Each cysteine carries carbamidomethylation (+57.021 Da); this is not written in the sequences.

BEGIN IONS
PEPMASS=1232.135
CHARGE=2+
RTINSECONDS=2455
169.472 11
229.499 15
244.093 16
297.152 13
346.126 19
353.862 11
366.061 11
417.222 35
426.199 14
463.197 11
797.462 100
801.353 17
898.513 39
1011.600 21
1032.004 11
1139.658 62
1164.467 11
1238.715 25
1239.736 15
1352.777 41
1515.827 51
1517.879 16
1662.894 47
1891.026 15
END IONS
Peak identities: y8 (797.462), y11 (1139.658), y14 (1515.827), y15 (1662.894), y13 (1352.777), y9 (898.513), y4 (417.222), y12 (1238.715), y10 (1011.600), int TED (346.126), b7 (801.353), b2 (244.093), y17 (1891.026), b4-H2O (426.199)
Best candidate: ENVTEDIFYNVQLTPVAINAGR [99%]
Modifications: none; Elemental formula: C109H171N29O36; Explained intensity: 80%; Bonds covered: 11 of 21; Precursor neutral mass: 2462.255 Da; Residues whose order the peaks leave open: E1-N2, V3-E5, D6-I7, P15-I18, N19-R22

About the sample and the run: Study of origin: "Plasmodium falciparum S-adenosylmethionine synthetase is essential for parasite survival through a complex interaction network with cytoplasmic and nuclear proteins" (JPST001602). Biotin labelling (50 µM); streptavidin bead enrichment; SP3 tryptic digestion; nanoLC on HSS-T3 C18 with a 40-min gradient; Orbitrap Exploris 480 positive-mode DDA Top10; label-free quantification in MaxQuant; three technical replicates. Recorded for this sample: organism: Plasmodium falciparum; strain: NF54; extract: streptavidin pull-down of biotinylated proteins; method: nanoLC-MS/MS Orbitrap Exploris 480 DDA positive mode. Enzymatic digestion was performed using trypsin. Fragment ions were generated by HCD.